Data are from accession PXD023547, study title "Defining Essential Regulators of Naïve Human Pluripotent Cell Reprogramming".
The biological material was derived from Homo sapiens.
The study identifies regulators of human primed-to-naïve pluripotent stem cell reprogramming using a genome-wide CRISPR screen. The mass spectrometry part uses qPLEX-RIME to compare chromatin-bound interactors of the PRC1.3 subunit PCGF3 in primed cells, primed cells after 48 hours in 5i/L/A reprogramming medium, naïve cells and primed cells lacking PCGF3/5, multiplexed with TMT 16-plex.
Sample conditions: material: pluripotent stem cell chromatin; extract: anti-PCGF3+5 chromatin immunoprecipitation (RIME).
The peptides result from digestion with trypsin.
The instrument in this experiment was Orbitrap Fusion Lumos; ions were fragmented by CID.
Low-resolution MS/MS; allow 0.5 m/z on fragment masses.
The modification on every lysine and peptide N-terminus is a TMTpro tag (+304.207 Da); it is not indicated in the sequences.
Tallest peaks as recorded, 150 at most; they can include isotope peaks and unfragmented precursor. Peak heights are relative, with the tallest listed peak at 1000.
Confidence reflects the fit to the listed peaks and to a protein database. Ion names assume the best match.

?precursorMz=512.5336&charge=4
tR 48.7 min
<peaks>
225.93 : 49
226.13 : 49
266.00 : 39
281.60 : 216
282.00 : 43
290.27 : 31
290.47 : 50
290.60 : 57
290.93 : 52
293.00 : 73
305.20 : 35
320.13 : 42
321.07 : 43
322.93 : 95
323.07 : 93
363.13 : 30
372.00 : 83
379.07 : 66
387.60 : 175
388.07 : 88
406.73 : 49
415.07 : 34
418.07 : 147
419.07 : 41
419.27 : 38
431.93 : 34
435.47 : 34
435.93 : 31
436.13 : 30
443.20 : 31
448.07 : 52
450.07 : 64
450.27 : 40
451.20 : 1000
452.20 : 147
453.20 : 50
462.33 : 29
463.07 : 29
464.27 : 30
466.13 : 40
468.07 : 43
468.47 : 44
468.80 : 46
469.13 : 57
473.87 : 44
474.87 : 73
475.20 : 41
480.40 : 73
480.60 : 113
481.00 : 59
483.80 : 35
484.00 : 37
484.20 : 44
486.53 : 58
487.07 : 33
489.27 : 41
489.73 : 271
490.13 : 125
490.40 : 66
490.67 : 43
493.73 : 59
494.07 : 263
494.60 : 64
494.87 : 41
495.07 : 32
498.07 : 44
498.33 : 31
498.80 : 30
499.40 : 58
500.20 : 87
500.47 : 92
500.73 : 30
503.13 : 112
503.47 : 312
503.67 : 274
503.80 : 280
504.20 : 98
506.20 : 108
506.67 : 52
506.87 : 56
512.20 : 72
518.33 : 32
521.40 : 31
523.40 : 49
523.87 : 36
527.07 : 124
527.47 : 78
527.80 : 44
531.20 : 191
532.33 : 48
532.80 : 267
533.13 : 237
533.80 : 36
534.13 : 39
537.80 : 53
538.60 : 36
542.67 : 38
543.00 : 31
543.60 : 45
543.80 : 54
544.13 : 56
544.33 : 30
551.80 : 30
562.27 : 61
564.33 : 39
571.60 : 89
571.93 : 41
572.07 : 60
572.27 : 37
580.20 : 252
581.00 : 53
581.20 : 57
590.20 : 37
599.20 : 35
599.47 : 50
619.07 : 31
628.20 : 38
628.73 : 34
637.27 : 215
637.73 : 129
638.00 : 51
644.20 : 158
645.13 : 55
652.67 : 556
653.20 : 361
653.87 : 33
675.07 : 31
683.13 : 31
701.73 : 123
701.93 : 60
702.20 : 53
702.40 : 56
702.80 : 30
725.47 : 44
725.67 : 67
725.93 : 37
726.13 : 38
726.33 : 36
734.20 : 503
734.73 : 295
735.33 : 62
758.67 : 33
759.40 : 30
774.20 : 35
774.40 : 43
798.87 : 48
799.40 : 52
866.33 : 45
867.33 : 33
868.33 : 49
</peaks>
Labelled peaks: 451.20: y1, 580.20: y2, 494.07: y5^2+, 571.60: y6^2+, 637.27: y7^2+, 701.73: y8^2+, 418.07: b1, 774.40: b4, 652.67: b8^2+, 734.20: b9^2+, 503.47: a2, 531.20: b2 or b6^2+, 419.07: b1 13C, 452.20: y1 13C, 581.00: y2 13C
Best match: ILNEMRDQYEK
How sure: 99%
Competing matches: none
Elemental formula: C77[13C]14H149N19[15N]4O27S
Calculated monoisotopic mass: 2046.1065 Da
Matched intensity: 31%
Cleavages seen: 8 of 10